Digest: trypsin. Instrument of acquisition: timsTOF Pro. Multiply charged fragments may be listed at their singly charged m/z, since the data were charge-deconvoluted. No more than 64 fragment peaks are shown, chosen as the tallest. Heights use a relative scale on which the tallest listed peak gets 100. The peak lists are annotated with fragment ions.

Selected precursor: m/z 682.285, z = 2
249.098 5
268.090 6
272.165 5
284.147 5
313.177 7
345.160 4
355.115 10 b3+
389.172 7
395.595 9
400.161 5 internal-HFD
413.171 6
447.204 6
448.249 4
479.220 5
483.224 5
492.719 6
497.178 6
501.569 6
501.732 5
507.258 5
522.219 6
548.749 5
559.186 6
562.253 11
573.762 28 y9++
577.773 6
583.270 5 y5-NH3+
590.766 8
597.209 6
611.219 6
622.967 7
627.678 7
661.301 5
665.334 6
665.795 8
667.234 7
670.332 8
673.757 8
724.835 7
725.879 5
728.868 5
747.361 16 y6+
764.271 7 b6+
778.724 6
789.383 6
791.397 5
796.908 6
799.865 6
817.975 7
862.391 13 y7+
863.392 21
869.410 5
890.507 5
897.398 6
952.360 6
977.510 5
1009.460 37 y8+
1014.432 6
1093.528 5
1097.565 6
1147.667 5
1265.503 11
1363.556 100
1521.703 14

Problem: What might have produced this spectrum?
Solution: C(+57.02)GHFDFPAC(+57.02)PR 99%

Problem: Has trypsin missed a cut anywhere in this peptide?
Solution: There are none.